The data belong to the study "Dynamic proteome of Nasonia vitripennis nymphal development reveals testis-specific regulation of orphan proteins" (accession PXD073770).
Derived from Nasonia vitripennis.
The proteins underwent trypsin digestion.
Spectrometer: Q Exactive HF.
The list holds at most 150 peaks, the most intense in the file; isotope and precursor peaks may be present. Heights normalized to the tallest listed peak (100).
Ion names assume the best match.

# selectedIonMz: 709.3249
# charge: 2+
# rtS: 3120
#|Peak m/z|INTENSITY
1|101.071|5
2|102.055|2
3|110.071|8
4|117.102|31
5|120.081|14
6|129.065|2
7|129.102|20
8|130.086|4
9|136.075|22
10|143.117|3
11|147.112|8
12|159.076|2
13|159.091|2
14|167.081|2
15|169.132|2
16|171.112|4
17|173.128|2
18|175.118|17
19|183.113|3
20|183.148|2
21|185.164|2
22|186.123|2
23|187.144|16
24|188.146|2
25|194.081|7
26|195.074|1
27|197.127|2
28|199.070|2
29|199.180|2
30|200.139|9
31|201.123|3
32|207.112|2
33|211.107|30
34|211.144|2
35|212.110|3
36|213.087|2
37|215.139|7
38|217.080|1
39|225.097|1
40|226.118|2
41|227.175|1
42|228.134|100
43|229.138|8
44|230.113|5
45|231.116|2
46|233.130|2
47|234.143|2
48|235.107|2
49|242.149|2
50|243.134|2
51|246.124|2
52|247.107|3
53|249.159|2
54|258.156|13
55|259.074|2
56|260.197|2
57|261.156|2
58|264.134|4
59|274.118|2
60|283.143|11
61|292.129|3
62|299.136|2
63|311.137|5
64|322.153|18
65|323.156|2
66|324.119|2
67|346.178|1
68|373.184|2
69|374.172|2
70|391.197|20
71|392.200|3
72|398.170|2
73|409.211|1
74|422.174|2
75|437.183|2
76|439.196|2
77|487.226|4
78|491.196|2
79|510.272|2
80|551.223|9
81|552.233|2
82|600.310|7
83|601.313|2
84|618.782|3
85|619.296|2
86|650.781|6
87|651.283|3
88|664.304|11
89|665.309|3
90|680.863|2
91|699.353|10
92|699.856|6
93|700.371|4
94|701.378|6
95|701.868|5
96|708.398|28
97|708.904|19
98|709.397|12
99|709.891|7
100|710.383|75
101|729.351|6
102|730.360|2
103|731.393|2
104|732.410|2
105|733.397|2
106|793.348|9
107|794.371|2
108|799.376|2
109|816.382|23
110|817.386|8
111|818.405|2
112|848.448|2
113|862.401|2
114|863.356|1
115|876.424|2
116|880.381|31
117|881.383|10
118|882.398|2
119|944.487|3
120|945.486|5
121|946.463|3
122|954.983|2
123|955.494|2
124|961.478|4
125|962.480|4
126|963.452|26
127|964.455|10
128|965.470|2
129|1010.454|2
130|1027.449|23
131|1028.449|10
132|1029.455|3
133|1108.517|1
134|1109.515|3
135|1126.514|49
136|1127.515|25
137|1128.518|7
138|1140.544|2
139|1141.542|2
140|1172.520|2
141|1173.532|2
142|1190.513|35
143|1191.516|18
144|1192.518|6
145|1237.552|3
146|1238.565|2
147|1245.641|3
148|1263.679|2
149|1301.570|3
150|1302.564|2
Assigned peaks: y1 +R 175.118 | y2 +M(+15.99) 322.153 | y3 +D 437.183 | y4 +N 551.223 | y5 +L 664.304 | y6 +E 793.348 | y7 +S 880.381 | y8 +F 1027.449 | y9 +Y 1190.513 | b2 +VQ 228.134 | b3 +Y 391.197 | y2-64 258.156 | y4-64 487.226 | y5-64 600.310 | y6-64 729.351 | y7-64 816.382 | y7-17 863.356 | y9-64 1126.514 | y10-18^2 650.781 | b2-17 211.107 | b3-18 373.184 | b3-17 374.172 | b8-18 963.452 | a2 200.139 | SE-18 internal 199.070 | FS-28 internal 207.112 | EL-28 internal 215.139 | SE internal 217.080 | FS internal 235.107 | EL internal 243.134 | QY-28 internal 264.134 | YF-28 internal 283.143 | QY internal 292.129 | YF internal 311.137 | YFS internal 398.170 | QYF internal 439.196 | imm. Q 101.071 | imm. E 102.055 | imm. F 120.081 | imm. Y 136.075 | b2-17 iso1 212.110 | b2 iso1 229.138 | y2 iso1 323.156 | b3 iso1 392.200 | y5-64 iso1 601.313 | y10-18^2 iso1 651.283 | y5 iso1 665.309 | y6-64 iso1 730.360 | y7-64 iso1 817.386 | y7 iso1 881.383 | b8-18 iso1 964.455 | y8 iso1 1028.449 | y8 iso2 1029.455 | y9-64 iso1 1127.515 | y9-64 iso2 1128.518 | y9 iso1 1191.516 | y9 iso2 1192.518
Peptide candidates: {"VQYFSELNDM(+15.99)R": 0.99}
Modifications: oxidation on M10
Calculated mass: 1416.6344 Da
Explained intensity: 61%
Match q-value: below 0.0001
Precursor neutral mass: 1416.635 Da